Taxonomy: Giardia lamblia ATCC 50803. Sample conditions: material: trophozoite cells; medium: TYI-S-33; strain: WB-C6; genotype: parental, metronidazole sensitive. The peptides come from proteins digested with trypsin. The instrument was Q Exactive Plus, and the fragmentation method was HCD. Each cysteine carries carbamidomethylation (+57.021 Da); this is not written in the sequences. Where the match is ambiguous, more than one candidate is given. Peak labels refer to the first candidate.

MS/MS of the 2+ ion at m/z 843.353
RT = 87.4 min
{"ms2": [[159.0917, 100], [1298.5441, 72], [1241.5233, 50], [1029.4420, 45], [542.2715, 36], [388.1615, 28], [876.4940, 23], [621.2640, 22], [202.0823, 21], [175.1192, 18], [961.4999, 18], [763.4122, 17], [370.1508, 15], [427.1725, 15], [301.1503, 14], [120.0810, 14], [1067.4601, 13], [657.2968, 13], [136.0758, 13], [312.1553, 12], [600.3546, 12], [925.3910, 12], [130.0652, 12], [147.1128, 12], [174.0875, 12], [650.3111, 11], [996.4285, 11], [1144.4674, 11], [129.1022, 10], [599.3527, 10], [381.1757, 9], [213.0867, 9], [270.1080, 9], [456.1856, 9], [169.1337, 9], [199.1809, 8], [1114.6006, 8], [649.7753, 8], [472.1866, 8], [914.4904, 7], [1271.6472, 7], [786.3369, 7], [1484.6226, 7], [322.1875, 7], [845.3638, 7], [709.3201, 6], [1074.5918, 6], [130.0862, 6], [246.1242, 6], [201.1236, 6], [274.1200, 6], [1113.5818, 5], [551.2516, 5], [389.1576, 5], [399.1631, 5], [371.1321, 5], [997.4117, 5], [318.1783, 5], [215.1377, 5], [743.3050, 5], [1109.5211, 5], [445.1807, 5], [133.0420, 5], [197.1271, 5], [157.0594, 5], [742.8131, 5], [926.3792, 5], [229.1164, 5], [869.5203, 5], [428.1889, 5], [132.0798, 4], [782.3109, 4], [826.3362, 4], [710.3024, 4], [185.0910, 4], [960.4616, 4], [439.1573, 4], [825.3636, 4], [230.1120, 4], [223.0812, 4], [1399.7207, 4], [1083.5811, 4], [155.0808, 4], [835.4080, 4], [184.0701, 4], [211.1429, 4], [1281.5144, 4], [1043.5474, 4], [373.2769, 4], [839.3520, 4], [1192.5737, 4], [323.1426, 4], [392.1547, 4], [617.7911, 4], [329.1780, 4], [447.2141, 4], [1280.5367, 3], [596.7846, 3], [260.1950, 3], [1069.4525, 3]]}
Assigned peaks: imm W 159.0917, y11 1298.5441, y10 1241.5233, y8 1029.4420, y4 542.2715, b3 388.1615, y10++ 621.2640, b2 202.0823, y1 175.1192, b3-H2O 370.1508, b4-H2O 427.1725, imm F 120.0810, y5 657.2968, imm Y 136.0758, a2 174.0875, y9 1144.4674, internal PD 213.0867, internal GPD 270.1080, internal WGPD 456.1856, y11++ 649.7753, y6 786.3369, y12 1484.6226, y2 322.1875, internal SW-CO 246.1242, internal SW 274.1200, internal PDW 399.1631, b3-NH3 371.1321, b4 445.1807, y12++ 742.8131, y7-NH3 826.3362, internal PD-CO 185.0910, internal GP 155.0808, b2-H2O 184.0701, y11-NH3 1281.5144, y11-H2O 1280.5367
Call: NSWGPDWGEDGYFR [99%]
PTMs: none | Chemical formula: C77H96N20O24 | Intensity explained: 57% | Bonds covered: 10 of 13 | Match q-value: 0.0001 | Observed mass: 1684.691 Da
Further peaks fit a co-eluting peptide: AHNVEVILPVDCIAASEFDDNAK/3 at m/z 843.08, with y1 147.1128, y6 709.3201, b7 763.4122, b8 876.4940, y8 925.3910, y9 996.4285, y10 1067.4601